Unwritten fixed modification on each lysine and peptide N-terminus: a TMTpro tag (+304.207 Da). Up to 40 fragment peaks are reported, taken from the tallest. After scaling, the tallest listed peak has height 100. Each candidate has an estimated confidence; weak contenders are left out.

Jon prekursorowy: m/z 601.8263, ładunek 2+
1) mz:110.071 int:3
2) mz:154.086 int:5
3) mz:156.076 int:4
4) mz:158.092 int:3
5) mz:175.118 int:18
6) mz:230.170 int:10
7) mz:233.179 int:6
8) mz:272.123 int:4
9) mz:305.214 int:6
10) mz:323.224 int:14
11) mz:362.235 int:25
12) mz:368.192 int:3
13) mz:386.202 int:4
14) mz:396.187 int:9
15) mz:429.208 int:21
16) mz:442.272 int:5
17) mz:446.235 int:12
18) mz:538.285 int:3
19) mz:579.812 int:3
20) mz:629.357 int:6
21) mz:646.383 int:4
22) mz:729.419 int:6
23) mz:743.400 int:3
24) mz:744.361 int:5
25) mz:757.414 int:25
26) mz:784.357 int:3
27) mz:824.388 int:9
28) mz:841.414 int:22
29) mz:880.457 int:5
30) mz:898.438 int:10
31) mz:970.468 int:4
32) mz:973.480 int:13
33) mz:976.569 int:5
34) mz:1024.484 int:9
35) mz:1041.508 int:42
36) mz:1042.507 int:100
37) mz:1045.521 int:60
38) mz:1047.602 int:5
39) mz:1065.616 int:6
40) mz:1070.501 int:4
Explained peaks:
158.092 y1-NH3
175.118 y1
272.123 int. P(ox)GT
305.214 tag ion
362.235 b1
396.187 int. PP(ox)GQ
429.208 y4-NH3
446.235 y4
629.357 b4
729.419 a5
744.361 y7
757.414 b5
824.388 y8-NH3
841.414 y8
Peptide call: GPP(ox)GQP(ox)GTR (prob. 75%)

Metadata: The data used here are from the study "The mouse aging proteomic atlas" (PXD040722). Species: Mus musculus. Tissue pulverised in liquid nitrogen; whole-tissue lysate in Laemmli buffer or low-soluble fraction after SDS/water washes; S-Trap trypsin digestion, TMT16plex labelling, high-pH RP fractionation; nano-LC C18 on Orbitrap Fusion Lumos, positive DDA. The sample: strain: C57BL/6J; genotype: wild type; mixed in run: ages 6, 15, 24 and 30 months. Digest: trypsin. Spectra were acquired on Orbitrap Fusion Lumos.